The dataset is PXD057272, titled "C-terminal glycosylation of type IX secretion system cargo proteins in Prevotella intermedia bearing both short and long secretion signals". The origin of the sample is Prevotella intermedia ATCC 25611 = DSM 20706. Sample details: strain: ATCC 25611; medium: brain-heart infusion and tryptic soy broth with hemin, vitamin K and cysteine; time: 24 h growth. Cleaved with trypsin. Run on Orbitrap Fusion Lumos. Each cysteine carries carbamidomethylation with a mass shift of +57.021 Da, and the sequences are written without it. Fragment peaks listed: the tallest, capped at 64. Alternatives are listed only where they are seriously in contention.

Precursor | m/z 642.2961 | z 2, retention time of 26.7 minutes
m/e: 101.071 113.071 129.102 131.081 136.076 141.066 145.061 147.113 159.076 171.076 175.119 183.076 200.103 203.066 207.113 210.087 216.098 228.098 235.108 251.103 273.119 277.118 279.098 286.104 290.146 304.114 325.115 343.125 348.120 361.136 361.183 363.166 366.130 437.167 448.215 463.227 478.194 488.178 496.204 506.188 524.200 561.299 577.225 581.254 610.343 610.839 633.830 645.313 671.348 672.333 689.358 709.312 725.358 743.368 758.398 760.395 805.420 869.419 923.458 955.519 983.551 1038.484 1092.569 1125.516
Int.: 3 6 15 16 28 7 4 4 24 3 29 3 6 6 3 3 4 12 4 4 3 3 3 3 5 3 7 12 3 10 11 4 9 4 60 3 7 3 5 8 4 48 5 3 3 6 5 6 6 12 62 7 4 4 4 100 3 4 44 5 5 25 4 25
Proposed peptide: GTSDYAQISADR 0.99
Mods: none
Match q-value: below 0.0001
Order not fixed by the main ion series: G1-T2
Explained peaks: 175.119 y1, 290.146 y2, 361.183 y3, 448.215 y4, 561.299 y5, 689.358 y6, 760.395 y7, 923.458 y8, 1038.484 y9, 1125.516 y10, 159.076 b2, 361.136 b4, 524.200 b5, 273.119 y2-NH3, 671.348 y6-H2O, 672.333 y6-NH3, 743.368 y7-NH3, 141.066 b2-H2O, 228.098 b3-H2O, 343.125 b4-H2O, 506.188 b5-H2O, 577.225 b6-H2O, 131.081 a2, 496.204 a5, 200.103 int AQ, 203.066 int SD, 207.113 int YA-CO, 235.108 int YA, 251.103 int DY-CO, 279.098 int DY, 286.104 int TSD-H2O, 304.114 int TSD, 348.120 int SDY-H2O, 363.166 int YAQ, 366.130 int SDY, 437.167 int SDYA, 478.194 int DYAQ, 101.071 imm Q, 136.076 imm Y